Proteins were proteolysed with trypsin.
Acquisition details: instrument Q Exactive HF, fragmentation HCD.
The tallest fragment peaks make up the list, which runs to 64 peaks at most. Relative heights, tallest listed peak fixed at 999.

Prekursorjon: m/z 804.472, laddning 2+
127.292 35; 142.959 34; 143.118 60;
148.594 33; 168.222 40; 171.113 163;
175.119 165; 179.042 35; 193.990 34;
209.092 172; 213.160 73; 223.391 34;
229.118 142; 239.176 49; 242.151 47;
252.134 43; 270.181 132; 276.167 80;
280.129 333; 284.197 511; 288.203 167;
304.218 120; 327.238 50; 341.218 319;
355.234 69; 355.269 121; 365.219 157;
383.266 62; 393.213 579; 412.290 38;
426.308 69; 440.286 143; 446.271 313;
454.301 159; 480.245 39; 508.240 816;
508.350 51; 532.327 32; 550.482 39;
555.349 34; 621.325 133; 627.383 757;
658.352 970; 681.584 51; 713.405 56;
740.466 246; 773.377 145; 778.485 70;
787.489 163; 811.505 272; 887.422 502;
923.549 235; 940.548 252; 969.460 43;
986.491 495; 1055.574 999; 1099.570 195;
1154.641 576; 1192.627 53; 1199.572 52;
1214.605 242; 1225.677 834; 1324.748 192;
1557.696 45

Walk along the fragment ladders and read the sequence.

Precursor m/z = 804.472, charge = 2+, neutral mass = 1606.929 Da.

y ladder from the C-terminus, baseline water + proton = 19.018:
y1 175.119: +156.101 = R
y2 288.203: +113.084 = L/I
y ion 627.383: +339.180 = a gap that this step does not resolve
y ion 740.466: +113.083 = L/I
y ion 811.505: +71.039 = A
y ion 940.548: +129.043 = E
y ion 1055.574: +115.026 = D
y ion 1154.641: +99.067 = V
y ion 1225.677: +71.036 = A
y ion 1324.748: +99.071 = V
Step from the final y ion to the whole peptide (MH+): 283.19 = a gap that this step does not resolve

From a start of one proton (1.007), the b ions read from the N-terminal end:
b2 171.113: +170.106 = perhaps A + V, or G + L/I (order unknown)
b3 284.197: +113.084 = L/I
b4 383.266: +99.069 = V
b5 454.301: +71.035 = A

From these steps alone: <170.106>LVAVDEAL<339.180>LR. Leu and Ile weigh the same, so both are written L.

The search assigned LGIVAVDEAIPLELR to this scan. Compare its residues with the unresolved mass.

170.106 = LG (calculated 170.106)
339.180 = PLE (calculated 339.179)
Total: 1606.929 Da calculated, 1606.929 Da from the precursor.

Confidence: near certain, 99%
Labelled peaks:
y1 175.119
y2 288.203
y5 627.383
y6 740.466
y7 811.505
y8 940.548
y9 1055.574
y10 1154.641
y11 1225.677
y12 1324.748
b2 171.113
b3 284.197
b4 383.266
b5 454.301
a2 143.118
a4 355.269
a5 426.308
int IV 213.160
int GIV 270.181
int GIVA 341.218